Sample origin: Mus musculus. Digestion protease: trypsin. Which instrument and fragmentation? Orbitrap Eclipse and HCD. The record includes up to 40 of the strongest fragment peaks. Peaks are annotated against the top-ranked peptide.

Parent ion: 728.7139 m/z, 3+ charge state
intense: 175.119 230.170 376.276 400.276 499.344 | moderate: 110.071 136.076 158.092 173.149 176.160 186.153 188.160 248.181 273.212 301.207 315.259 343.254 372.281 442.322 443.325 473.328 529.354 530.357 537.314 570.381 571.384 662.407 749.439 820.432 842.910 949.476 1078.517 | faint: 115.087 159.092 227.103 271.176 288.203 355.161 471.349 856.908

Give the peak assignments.
136.076 [Imm-Y], 158.092 [y1-NH3], 175.119 [y1], 230.170 [whole tag], 271.176 [y2-NH3], 273.212 [a1], 288.203 [y2], 301.207 [b1], 372.281 [a2], 400.276 [b2], 471.349 [a3], 499.344 [b3], 662.407 [b4], 749.439 [b5], 820.432 [y7], 856.908 [b13++], 949.476 [y8], 1078.517 [y9]

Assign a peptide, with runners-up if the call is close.
1. [+229.1629]-AVVYSNSREEC[+57.0215]STALLR	near certain, 99%